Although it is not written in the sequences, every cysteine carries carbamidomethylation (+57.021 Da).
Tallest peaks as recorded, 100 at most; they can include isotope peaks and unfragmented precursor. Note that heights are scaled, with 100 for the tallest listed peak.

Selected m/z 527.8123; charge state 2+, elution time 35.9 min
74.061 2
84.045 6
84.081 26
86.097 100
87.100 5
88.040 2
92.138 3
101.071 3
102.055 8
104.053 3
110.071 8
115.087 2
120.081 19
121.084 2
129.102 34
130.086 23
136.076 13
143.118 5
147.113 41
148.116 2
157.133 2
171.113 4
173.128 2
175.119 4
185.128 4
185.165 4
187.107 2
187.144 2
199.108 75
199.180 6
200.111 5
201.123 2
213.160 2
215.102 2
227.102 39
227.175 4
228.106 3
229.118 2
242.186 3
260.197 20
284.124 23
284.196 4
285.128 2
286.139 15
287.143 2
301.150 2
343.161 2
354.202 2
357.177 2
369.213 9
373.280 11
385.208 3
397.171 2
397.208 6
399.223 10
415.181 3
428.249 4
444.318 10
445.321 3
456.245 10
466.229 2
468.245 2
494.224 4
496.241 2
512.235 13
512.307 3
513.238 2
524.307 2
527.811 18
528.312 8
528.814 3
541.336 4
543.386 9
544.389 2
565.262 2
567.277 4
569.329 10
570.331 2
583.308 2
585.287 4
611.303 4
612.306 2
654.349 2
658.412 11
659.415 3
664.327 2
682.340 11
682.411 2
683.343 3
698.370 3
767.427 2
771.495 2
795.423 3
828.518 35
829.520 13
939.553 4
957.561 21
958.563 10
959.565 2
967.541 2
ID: PEGIDVALLK (confident, 99%)
Modified residues: none; Formula: C48H83N11O15; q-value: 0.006; Protein's organism: Roseburia intestinalis; Observed mass: 1053.610 Da; Termini: one end was not made by the enzyme; Residues the ladder does not order: none
Fragment assignments:
- 84.045: imm(E-H2O)
- 84.081: imm(K-NH3)
- 86.097: imm(L/I)
- 87.100: imm(L/I) isotope
- 88.040: imm(D)
- 102.055: imm(E)
- 129.102: y1-H2O
- 130.086: y1-NH3
- 143.118: int(GI-CO)
- 147.113: y1
- 148.116: y1 isotope
- 157.133: int(AL-CO)
- 171.113: int(GI)
- 185.128: int(AL)
- 187.107: int(DV-CO)
- 199.108: a2
- 199.180: int(LL-CO)
- 200.111: a2 isotope
- 201.123: int(ID-CO)
- 215.102: int(DV)
- 227.102: b2
- 227.175: int(LL)
- 228.106: b2 isotope
- 229.118: int(ID)
- 242.186: y2-H2O
- 260.197: y2
- 284.124: b3
- 284.196: int(VAL)
- 285.128: b3 isotope
- 286.139: int(GID)
- 287.143: int(GID) isotope
- 369.213: a4
- 373.280: y3
- 385.208: int(GIDV)
- 397.208: b4
- 399.223: int(IDVA)
- 415.181: int(EGID)
- 444.318: y4
- 445.321: y4 isotope
- 494.224: b5-H2O
- 512.235: b5
- 513.238: b5 isotope
- 527.811: precursor++
- 528.312: precursor++ isotope
- 528.814: precursor++ 2nd isotope
- 543.386: y5
- 544.389: y5 isotope
- 583.308: a6
- 611.303: b6
- 612.306: b6 isotope
- 654.349: a7
- 658.412: y6
- 659.415: y6 isotope
- 664.327: b7-H2O
- 682.340: b7
- 683.343: b7 isotope
- 767.427: a8
- 771.495: y7
- 795.423: b8
- 828.518: y8
- 829.520: y8 isotope
- 939.553: y9-H2O
- 957.561: y9
- 958.563: y9 isotope
- 959.565: y9 2nd isotope

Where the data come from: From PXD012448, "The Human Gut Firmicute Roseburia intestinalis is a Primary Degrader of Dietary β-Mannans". The sample was prepared from Roseburia intestinalis L1-82. Recorded for this sample: strain: L1-82; genome: PRJNA30005; medium: YCFA with 0.5% glucose; time: mid-exponential phase. The sample was digested using trypsin. The spectra come from Q Exactive, and fragmentation was by HCD.